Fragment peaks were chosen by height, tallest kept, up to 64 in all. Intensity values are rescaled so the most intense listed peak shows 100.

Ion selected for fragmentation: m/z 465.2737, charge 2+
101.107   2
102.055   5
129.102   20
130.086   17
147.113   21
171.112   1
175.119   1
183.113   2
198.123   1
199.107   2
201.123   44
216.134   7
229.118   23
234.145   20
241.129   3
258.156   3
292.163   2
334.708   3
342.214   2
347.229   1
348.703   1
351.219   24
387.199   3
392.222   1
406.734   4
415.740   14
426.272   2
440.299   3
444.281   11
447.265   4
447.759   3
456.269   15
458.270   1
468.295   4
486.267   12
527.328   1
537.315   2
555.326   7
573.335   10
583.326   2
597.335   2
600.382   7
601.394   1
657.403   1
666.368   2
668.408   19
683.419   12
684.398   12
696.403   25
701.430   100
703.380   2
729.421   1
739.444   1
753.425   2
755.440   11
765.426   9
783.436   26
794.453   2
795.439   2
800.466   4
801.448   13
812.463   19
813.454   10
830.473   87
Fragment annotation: {"147.113": "y1 +K", "234.145": "y2 +S", "347.229": "y3 +L", "444.281": "y4 +P", "600.382": "y5 +R", "701.430": "y6 +T", "351.219": "y6²⁺", "830.473": "y7 +E", "415.740": "y7²⁺", "229.118": "b2 +VE", "486.267": "b4 +TR", "292.163": "b5²⁺ +P", "696.403": "b6 +L", "348.703": "b6²⁺", "783.436": "b7 +S", "392.222": "b7²⁺", "129.102": "y1-H2O", "130.086": "y1-NH3", "216.134": "y2-H2O", "426.272": "y4-H2O", "683.419": "y6-H2O", "684.398": "y6-NH3", "342.214": "y6-H2O²⁺", "812.463": "y7-H2O", "406.734": "y7-H2O²⁺", "765.426": "b7-H2O", "201.123": "a2", "458.270": "a4", "668.408": "a6", "755.440": "a7", "456.269": "precursor-H2O²⁺", "258.156": "internal TR", "387.199": "internal ETR", "468.295": "internal TRPL", "101.107": "immonium K", "102.055": "immonium E"}
Shortlist: {"VETRPLSK": 0.99}
PTMs: none | Molecular formula: C40H72N12O13 | Monoisotopic mass: 928.5342 Da | Observed mass: 928.533 Da | Stretches of unproven order: none

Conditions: The sample under study is from Akkermansia muciniphila ATCC BAA-835. Sample conditions: strain: MucT (ATCC BAA-835); material: cells; medium: basal medium; treatment: vehicle control; time: 12 h. The peptides come from proteins digested with trypsin. Fragmentation by HCD; spectra measured on Orbitrap Exploris 480.